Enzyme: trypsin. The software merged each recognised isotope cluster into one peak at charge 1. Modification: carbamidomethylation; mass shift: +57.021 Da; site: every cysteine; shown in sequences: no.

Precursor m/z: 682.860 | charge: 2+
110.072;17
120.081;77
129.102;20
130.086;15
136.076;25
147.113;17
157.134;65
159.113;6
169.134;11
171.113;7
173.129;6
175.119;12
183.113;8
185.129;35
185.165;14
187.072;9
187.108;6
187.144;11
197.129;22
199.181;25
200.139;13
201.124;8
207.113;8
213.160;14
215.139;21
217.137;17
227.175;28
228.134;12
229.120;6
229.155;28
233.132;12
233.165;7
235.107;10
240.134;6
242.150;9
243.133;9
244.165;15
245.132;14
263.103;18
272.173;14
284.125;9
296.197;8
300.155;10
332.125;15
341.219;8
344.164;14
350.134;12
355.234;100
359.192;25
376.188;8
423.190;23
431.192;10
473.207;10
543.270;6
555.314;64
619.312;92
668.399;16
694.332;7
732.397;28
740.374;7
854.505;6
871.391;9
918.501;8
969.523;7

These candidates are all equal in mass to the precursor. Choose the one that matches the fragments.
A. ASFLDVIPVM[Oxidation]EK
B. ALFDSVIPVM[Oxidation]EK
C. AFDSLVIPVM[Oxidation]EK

ALFDSVIPVM[Oxidation]EK, choice B.

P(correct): 0.99
Marked peaks: 120.081 is imm. F; 129.102 is y1-H2O; 130.086 is y1-NH3; 147.113 is y1; 157.134 is a2; 185.129 is b2; 332.125 is internal-FDS-H2O; 344.164 is internal-PVM[Oxidation]; 350.134 is internal-FDS; 359.192 is y3-CH4SO; 376.188 is internal-LFD; 423.190 is y3; 473.207 is internal-PVM[Oxidation]E; 555.314 is y5-CH4SO; 619.312 is y5; 668.399 is y6-CH4SO; 732.397 is y6; 854.505 is y8-CH4SO; 918.501 is y8; 969.523 is y9-CH4SO